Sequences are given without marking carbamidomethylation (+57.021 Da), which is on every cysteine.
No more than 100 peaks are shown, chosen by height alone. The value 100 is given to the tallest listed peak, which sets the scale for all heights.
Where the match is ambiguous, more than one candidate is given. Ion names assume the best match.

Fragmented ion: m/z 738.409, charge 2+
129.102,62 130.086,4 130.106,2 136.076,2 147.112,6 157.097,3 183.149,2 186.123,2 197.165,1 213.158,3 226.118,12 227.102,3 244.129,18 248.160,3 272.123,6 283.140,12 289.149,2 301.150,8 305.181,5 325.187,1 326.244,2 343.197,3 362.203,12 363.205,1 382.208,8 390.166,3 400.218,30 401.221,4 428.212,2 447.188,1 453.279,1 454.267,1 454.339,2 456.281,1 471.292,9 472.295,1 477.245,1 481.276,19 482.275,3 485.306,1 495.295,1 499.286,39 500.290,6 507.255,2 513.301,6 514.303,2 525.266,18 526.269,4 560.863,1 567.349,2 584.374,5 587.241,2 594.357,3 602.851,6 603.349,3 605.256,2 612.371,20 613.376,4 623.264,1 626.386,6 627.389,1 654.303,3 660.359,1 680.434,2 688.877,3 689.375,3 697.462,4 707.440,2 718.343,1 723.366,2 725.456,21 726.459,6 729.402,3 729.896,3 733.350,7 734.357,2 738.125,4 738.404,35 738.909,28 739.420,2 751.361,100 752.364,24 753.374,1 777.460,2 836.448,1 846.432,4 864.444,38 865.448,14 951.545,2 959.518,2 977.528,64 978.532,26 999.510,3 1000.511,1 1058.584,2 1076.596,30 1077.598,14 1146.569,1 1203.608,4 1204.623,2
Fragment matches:
a2 129.102
y1-NH3 130.086
a2 isotope 130.106
Imm-Y 136.076
y1 147.112
b2 157.097
internal VL 213.158
internal PE 227.102
a3 244.129
y2 248.160
b3 272.123
internal GDK 301.150
y3 305.181
internal VLL 326.244
internal DKV 343.197
y4 362.203
y4 isotope 363.205
b4-H2O 382.208
internal PEY 390.166
b4 400.218
b4 isotope 401.221
internal PEYG 447.188
internal KVLL 454.339
internal DKVL 456.281
a5 471.292
a5 isotope 472.295
b5-H2O 481.276
b5 499.286
b5 isotope 500.290
y5-H2O 507.255
y5 525.266
y5 isotope 526.269
a6 584.374
b6-H2O 594.357
y11 2+ 602.851
y11 2+ isotope 603.349
internal PEYGGT 605.256
b6 612.371
b6 isotope 613.376
y6 654.303
y12 2+ 660.359
y13 2+ 688.877
y13 2+ isotope 689.375
a7 697.462
b7-H2O 707.440
b7 725.456
b7 isotope 726.459
p-H2O 2+ 729.402
p-NH3 2+ 729.896
y7-H2O 733.350
y7-H2O isotope 734.357
p 2+ 738.404
p 2+ isotope 738.909
y7 751.361
y7 isotope 752.364
y8-H2O 846.432
y8 864.444
y8 isotope 865.448
b9 951.545
y9-H2O 959.518
y9 977.528
y9 isotope 978.532
y10-H2O 1058.584
y10 1076.596
y10 isotope 1077.598
Best hit: VGDKVLLPEYGGTK
Reliability: 99%
Alternative assignments: -
Formula: C67H110N16O21 | Calculated mass: 1474.8031 Da | Matched intensity: 89% | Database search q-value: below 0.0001 | Observed mass: 1474.803 Da | Order not fixed by the main ion series: none

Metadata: The study covers Homo sapiens and Mus musculus. Proteolysis: trypsin. The measurements were made on Q Exactive.